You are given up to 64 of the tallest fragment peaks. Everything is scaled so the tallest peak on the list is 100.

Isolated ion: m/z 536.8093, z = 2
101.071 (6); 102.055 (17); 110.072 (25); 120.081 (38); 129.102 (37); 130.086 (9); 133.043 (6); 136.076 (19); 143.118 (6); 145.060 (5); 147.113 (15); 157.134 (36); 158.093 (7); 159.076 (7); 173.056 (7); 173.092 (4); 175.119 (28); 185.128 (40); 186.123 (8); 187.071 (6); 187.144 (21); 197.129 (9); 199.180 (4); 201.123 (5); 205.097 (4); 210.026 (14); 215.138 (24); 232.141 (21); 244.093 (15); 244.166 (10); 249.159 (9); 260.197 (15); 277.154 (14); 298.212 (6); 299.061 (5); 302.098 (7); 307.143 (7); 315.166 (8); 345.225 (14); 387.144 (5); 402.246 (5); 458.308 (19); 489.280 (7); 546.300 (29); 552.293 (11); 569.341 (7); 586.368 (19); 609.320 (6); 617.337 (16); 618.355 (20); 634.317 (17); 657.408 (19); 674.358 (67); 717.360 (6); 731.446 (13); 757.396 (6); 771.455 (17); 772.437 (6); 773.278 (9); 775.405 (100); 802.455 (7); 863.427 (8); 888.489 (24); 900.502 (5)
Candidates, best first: {"ALITGAGSGIGR": 0.99}
Modified residues: none | Formula: C45H81N15O15 | Monoisotopic mass: 1071.6037 Da | Mass error: +0.4 ppm | Neutral mass: 1071.604 Da
Peak assignments: 775.405 is y9; 674.358 is y8; 185.128 is b2; 157.134 is a2; 546.300 is y6; 175.119 is y1; 888.489 is y10; 215.138 is int(IT); 187.144 is int(IT-CO); 232.141 is y2; 617.337 is y7; 345.225 is y3; 197.129 is int(IT-H2O); 315.166 is int(GSGI); 158.093 is y1-NH3; 489.280 is y5; 159.076 is int(TG); 757.396 is y9-H2O; 298.212 is b3; 402.246 is y4; 145.060 is int(GS)

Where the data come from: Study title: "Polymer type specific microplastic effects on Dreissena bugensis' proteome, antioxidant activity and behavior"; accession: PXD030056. Sample source (organism): Dreissena rostriformis bugensis. Conditions of this sample: material: digestive gland. Digest: trypsin. The experiment used Q Exactive HF-X as its mass spectrometer.